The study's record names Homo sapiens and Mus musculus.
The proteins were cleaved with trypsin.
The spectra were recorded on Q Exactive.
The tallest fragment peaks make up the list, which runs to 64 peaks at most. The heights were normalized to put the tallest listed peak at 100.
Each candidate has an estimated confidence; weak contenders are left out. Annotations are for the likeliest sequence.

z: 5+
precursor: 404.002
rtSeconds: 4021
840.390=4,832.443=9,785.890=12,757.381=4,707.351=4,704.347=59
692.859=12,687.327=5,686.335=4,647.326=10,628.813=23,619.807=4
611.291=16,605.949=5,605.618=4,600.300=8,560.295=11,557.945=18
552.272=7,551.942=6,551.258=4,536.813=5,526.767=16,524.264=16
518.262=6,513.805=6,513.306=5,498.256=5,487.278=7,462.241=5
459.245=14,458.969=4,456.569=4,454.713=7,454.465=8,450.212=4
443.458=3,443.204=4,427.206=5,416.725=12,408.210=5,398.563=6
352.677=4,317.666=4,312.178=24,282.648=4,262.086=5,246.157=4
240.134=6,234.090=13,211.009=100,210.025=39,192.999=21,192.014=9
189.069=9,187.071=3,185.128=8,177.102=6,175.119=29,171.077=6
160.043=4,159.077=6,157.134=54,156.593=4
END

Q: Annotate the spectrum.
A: 156.593 (y2 2+) | 157.134 (a2) | 159.077 (internal TG) | 175.119 (y1) | 185.128 (b2) | 187.071 (internal GE) | 234.090 (internal C[Carbamidomethyl]T-CO) | 262.086 (internal C[Carbamidomethyl]T) | 312.178 (y2) | 352.677 (y6 2+) | 408.210 (y7-NH3 2+) | 416.725 (y7 2+) | 459.245 (y3) | 462.241 (y12 3+) | 498.256 (y8 2+) | 524.264 (y14 3+) | 526.767 (y9 2+) | 557.945 (y15 3+) | 560.295 (y4) | 600.300 (y10 2+) | 611.291 (y16 3+) | 619.807 (y11-H2O 2+) | 628.813 (y11 2+) | 647.326 (y5) | 686.335 (y6-H2O) | 687.327 (y6-NH3) | 692.859 (y12 2+) | 704.347 (y6) | 757.381 (y13 2+) | 785.890 (y14 2+) | 832.443 (y7)

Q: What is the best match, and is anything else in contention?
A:
* ALC[Carbamidomethyl]TGEKGFGYKGSTFHR: 0.99

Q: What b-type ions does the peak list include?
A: b2.

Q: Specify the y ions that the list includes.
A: y1, y2, y3, y4, y5, y6, y7, y8, y9, y10, y11, y12, y13, y14, y15 and y16.

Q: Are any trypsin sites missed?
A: 2, C-terminal to K7 and K12.